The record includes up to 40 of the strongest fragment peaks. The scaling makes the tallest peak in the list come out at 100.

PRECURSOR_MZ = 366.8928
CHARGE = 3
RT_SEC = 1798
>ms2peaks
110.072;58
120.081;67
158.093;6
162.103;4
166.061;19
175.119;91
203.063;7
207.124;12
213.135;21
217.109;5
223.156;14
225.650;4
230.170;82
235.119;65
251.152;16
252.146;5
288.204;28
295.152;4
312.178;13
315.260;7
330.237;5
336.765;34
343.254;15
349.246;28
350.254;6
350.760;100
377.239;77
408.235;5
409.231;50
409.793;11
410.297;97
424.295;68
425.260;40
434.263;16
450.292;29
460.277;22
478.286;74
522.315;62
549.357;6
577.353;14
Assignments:
175.119	y(1) +R
288.204	y(2) +L
425.260	y(3) +H
213.135	y(3)^2
522.315	y(4) +P
377.239	b(1) +(+229.16)-F
478.286	b(2) +T
577.353	b(3) +V
158.093	y(1)-NH3
408.235	y(3)-NH3
460.277	b(2)-H2O
349.246	a(1)
450.292	a(2)
549.357	a(3)
207.124	internal-PH-CO
223.156	internal-HL-CO
235.119	internal-PH
251.152	internal-HL
110.072	Imm-H
120.081	Imm-F
230.170	whole tag
Hits:
  (+229.16)-FTVPHLR (very strong)
Modified residues: a TMT 6/10/11-plex tag on the N-terminus
Chemical formula: C49[13C]4H84N13[15N]O11
Mass error: +1.6 ppm
Explained intensity: 63%
Bond coverage: 6 of 6
Protein: Integrin alpha-5 (ITGA5, P08648)

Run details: The sample is from Homo sapiens. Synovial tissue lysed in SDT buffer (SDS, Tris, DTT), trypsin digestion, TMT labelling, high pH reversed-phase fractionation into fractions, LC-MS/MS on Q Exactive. Sample details: run type: fraction series; material: synovial tissue; mixed groups: rheumatoid arthritis pools and osteoarthritis pools; extract: high pH reversed-phase peptide fraction. The digest was prepared with trypsin. Fragment spectra were generated by HCD and measured on Q Exactive.